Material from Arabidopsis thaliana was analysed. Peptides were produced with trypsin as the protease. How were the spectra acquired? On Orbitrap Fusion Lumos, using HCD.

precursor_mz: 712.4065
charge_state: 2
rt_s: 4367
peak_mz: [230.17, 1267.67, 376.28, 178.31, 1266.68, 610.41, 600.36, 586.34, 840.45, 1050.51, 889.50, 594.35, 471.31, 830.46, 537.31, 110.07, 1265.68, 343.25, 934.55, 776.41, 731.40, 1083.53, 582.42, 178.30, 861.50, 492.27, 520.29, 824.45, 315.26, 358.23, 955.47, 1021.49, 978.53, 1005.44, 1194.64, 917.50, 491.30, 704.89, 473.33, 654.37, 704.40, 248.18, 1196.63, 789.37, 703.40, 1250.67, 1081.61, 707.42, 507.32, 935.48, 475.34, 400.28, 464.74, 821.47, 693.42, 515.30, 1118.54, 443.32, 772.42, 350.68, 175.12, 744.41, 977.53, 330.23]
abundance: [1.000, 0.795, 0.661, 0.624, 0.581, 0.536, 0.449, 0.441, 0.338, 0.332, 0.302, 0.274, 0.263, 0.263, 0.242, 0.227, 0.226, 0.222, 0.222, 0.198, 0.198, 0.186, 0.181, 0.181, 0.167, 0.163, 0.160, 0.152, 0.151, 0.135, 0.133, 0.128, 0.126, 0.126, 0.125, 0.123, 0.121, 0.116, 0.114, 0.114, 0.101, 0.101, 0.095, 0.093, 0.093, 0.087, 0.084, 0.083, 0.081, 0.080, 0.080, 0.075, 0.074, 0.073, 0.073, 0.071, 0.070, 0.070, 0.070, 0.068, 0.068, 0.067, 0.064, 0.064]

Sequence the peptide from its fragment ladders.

Taking the precursor at m/z 712.4065 with its charge of 2+, we get a neutral mass of 1422.798 Da.

y fragments, read from the C-terminus, starting with one water and one proton (19.018):
y1 376.28: +357.26 = K(+229.16)
y2 507.32: +131.04 = M
y3 594.35: +87.03 = S
y4 693.42: +99.07 = V
y5 824.45: +131.03 = M
Taking the last y ion from MH+ leaves 599.36 = an unread stretch

Starting from a proton (1.007), the b series reads from the N-terminus:
b ion 358.23: +357.22 = a gap that fits Q, or A + G, after taking off the terminal +229.16 (order open)
b ion 471.31: +113.08 = L/I
b ion 600.36: +129.05 = E
b ion 731.40: +131.04 = M
b ion 830.46: +99.06 = V
b ion 917.50: +87.04 = S
The whole peptide (MH+ - H2O) lies 488.30 above the last b ion, matching a gap that fits K(+229.16) + M (order open)

From these steps alone: [gap 357.22]LEMVSMK(tmt). L stands for leucine or isoleucine, which have the same mass.

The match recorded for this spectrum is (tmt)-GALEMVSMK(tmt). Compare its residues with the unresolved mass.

Gap 357.22 -> (tmt)-GA (357.222)
Its calculated mass is 1422.798 Da, and the precursor gives 1422.798.

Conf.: 0.99
Marked peaks: 230.17 (tag ion); 330.23 (a2); 358.23 (b2); 376.28 (y1); 443.32 (a3); 471.31 (b3); 507.32 (y2); 594.35 (y3); 600.36 (b4); 693.42 (y4); 703.40 (precursor-18^2); 731.40 (b5); 824.45 (y5); 830.46 (b6); 889.50 (a7); 917.50 (b7); 935.48 (y6-18)
Probable co-eluting peptide: (tmt)-IQDWYDK(tmt)/2 at m/z 713.40, with 491.30 (y2); 586.34 (b3); 654.37 (y3); 772.42 (b4); 840.45 (y4); 955.47 (y5); 1050.51 (b6); 1083.53 (y6)